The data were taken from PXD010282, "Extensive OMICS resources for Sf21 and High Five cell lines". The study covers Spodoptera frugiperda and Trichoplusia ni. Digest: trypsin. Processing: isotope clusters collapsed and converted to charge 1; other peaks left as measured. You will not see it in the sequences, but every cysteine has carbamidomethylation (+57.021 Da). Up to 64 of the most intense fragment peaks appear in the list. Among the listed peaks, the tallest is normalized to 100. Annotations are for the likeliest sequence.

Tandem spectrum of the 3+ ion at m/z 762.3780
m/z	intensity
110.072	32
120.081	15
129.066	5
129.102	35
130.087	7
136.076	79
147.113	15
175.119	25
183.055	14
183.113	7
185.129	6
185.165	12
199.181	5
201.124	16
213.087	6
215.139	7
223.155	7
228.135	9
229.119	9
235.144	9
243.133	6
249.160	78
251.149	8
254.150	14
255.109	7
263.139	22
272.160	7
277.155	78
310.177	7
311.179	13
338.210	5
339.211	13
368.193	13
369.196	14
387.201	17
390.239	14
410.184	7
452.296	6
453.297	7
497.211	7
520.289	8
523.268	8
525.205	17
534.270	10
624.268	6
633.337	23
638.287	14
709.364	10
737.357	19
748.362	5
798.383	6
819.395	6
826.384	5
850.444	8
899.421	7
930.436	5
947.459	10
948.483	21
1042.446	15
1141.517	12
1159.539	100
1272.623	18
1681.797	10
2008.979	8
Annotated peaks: 175.119 y1; 387.201 y3; 534.270 y4; 633.337 y5; 748.362 y6; 819.395 y7; 947.459 y8; 1159.539 y10; 1272.623 y11; 1681.797 y16; 2008.979 y19; 277.155 b2; 390.239 b3; 930.436 y8-NH3; 249.160 a2; 129.066 internal GA; 213.087 internal PD; 223.155 internal HL-CO; 251.149 internal HL; 110.072 Imm-H; 120.081 Imm-F; 136.076 Imm-Y
Sequence: IYLVDSGGAHLPDQADVFPDR, probability 99%
Modifications: none
Chemical formula: C102H153N27O33
Monoisotopic mass: 2284.1124 Da
Error: -0.1 ppm
Observed mass: 2284.112 Da
Peptide ends: one end was not made by the enzyme
Residues the ladder does not order: I1-Y2, V4-D5, S6-H10, P12-D13, P19-D20